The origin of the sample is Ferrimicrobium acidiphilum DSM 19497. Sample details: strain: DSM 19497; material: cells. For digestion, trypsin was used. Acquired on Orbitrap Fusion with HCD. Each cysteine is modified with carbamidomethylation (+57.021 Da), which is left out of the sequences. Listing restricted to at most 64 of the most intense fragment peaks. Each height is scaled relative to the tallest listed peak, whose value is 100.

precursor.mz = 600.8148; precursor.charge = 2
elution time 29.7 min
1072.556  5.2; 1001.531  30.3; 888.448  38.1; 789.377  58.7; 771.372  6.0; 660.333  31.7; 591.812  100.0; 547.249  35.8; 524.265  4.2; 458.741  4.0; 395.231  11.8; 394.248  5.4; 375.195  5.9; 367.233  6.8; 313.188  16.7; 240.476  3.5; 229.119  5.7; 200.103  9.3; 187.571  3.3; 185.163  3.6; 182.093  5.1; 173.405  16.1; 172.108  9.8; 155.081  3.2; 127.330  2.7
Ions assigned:
mz,ion
172.108,a2
182.093,b2-H2O
200.103,b2
229.119,internal-VE
313.188,b3
375.195,y3
394.248,b4-H2O
395.231,b4-NH3
524.265,b5-NH3
547.249,y5
591.812,p-H2O^2
660.333,y6
771.372,y7-H2O
789.377,y7
888.448,y8
1001.531,y9
1072.556,y10
Putative peptide: QALVELGDEAR
Assignment confidence: 0.99
PTMs: none
Share of listed intensity explained: 90%
Cleavages seen: 7 of 10
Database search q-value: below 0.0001
Neutral mass: 1199.615 Da
Residues the ladder does not order: G7-D8, E9-R11